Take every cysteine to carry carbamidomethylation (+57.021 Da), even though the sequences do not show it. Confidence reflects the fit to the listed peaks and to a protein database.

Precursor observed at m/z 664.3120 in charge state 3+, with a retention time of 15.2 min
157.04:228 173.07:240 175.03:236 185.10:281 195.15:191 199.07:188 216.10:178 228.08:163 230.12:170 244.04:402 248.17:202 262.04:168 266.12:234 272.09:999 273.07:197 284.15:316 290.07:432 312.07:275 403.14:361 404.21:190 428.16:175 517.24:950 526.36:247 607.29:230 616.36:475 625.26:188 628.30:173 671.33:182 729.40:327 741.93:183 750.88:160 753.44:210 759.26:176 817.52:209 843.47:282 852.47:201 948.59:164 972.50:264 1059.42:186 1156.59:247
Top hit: ECMAGTSGSEEVKVLEHK (prob. 99%)
PTMs: only the fixed ones; Formula: C81H135N23O31S2; Theoretical neutral mass: 1989.9136 Da; Precursor error: +0.3 ppm; Intensity explained: 38%; Protein match: Kinectin (KTN1, Q86UP2); Observed mass: 1989.914 Da; Order not shown by the fragments: E1-C2, M3-A4, G5-T6, G8-E11, L15-E16, H17-K18
Marked peaks:
157.04 228 none
173.07 240 none
175.03 236 none
185.10 281 none
195.15 191 none
199.07 188 none
216.10 178 none
228.08 163 none
230.12 170 none
244.04 402 none
248.17 202 none
262.04 168 a2
266.12 234 y2-H2O
272.09 999 b2-H2O
273.07 197 none
284.15 316 y2
290.07 432 b2
312.07 275 none
403.14 361 b3-H2O
404.21 190 none
428.16 175 none
517.24 950 none
526.36 247 y4
607.29 230 y5-H2O
616.36 475 none
625.26 188 y5
628.30 173 y11++
671.33 182 y12++
729.40 327 none
741.93 183 none
750.88 160 y14++
753.44 210 y6
759.26 176 none
817.52 209 none
843.47 282 none
852.47 201 y7
948.59 164 none
972.50 264 none
1059.42 186 none
1156.59 247 none

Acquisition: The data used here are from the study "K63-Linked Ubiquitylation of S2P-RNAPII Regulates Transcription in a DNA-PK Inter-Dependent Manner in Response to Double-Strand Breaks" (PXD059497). Organism(s): Homo sapiens. Sample conditions: strain: U2OS; material: cell lysate immunoprecipitate; treatment: neocarzinostatin; time: 30 min; antibody: S2P-RNAPII; extract: immunoprecipitation, on-bead digestion. The sample was digested using trypsin. The peptide ions were fragmented by HCD; the mass spectrometer was Orbitrap Fusion Lumos. Fragments were measured at unit resolution, so match them within 0.5 m/z.